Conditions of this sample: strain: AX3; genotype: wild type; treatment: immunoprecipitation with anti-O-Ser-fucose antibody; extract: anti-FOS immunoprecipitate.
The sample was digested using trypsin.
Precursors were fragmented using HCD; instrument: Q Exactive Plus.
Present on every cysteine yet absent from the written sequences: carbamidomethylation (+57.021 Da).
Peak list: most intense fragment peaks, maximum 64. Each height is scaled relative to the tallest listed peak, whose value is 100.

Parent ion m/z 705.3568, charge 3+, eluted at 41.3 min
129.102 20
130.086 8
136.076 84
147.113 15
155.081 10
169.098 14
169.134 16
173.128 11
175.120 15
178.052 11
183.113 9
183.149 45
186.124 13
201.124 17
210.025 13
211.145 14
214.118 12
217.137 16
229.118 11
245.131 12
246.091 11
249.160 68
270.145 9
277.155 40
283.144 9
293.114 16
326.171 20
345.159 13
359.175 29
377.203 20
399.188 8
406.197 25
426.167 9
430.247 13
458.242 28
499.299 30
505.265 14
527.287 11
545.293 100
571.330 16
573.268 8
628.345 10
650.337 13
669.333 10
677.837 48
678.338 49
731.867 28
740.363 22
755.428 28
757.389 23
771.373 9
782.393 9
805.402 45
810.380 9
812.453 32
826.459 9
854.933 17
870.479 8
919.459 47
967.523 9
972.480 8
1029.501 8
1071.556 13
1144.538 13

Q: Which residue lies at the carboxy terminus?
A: Arginine [R].

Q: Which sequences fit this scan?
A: {"LYEVFYDLSNGGKEPLNR": 0.99}

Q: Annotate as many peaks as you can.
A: 136.076 (Y immonium), 175.120 (y1), 249.160 (a2), 277.155 (b2), 406.197 (b3), 426.167 (internal FYD), 499.299 (y4), 505.265 (b4), 628.345 (y5), 650.337 (y12++), 731.867 (y13++), 805.402 (y14++), 854.933 (y15++), 870.479 (y8), 919.459 (y16++), 1071.556 (y10)
Further peaks fit a co-eluting peptide: IMNVIGEPIDGCGPIPATEK, charge 3, m/z 704.36; its peaks: 147.113 (y1), 245.131 (b2), 359.175 (b3), 377.203 (y3), 458.242 (b4), 545.293 (y5), 571.330 (b5), 755.428 (y7), 757.389 (b7), 812.453 (y8), 967.523 (b9), 972.480 (y9), 1029.501 (y10)